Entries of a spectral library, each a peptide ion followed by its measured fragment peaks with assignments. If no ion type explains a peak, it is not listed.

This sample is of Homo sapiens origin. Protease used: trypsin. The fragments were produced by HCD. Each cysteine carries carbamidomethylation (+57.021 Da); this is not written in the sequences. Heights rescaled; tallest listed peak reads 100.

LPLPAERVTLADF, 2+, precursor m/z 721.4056
120.081 9 imm. F
166.086 12 y1
169.097 1 internal PA
183.149 51 a2
187.071 2 internal AD
211.144 67 b2
215.139 3 internal TL
263.103 1 y2-H2O
281.113 9 y2
306.216 1 b3-H2O
324.228 9 b3
454.240 1 internal PAER
489.290 1 b9 2+
559.795 9 y10 2+
616.335 1 y11 2+
638.861 1 b12 2+
654.357 2 internal PAERVT
664.866 2 y12 2+
821.447 1 y7
950.489 2 y8
977.585 2 b9
1021.531 7 y9
1062.666 1 a10
1090.668 2 b10
1100.568 3 y10-H2O
1118.583 100 y10
1133.708 2 a11
1161.703 2 b11
1231.667 23 y11
1276.742 2 b12
1328.724 8 y12
Posterior probability: 99%